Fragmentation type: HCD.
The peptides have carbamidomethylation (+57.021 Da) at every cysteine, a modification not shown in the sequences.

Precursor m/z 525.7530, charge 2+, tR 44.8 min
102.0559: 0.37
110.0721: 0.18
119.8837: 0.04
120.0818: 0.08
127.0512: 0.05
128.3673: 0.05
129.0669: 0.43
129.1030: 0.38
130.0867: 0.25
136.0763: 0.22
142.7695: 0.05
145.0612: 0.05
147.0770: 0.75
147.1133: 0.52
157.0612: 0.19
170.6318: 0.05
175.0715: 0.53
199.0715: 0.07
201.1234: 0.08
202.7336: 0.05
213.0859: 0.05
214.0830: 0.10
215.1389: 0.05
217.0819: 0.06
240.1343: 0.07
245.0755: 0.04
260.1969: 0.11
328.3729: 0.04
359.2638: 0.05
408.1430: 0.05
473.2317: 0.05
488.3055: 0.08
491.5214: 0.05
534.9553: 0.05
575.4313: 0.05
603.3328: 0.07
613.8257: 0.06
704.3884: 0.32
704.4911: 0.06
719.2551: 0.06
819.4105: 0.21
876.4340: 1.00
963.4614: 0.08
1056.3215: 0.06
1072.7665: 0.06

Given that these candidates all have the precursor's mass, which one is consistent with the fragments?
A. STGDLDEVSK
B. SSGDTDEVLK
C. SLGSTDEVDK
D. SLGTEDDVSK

B: SSGDTDEVLK.

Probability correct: 0.99
Assigned peaks: 102.0559 immonium E, 127.0512 int(SG-H2O), 129.1030 y1-H2O, 130.0867 y1-NH3, 145.0612 int(SG), 147.0770 a2, 147.1133 y1, 157.0612 b2-H2O, 175.0715 b2, 199.0715 int(DT-H2O), 214.0830 b3-H2O, 217.0819 int(DT), 245.0755 int(DE), 260.1969 y2, 359.2638 y3, 473.2317 y9-H2O^2, 488.3055 y4, 603.3328 y5, 704.3884 y6, 819.4105 y7, 876.4340 y8, 963.4614 y9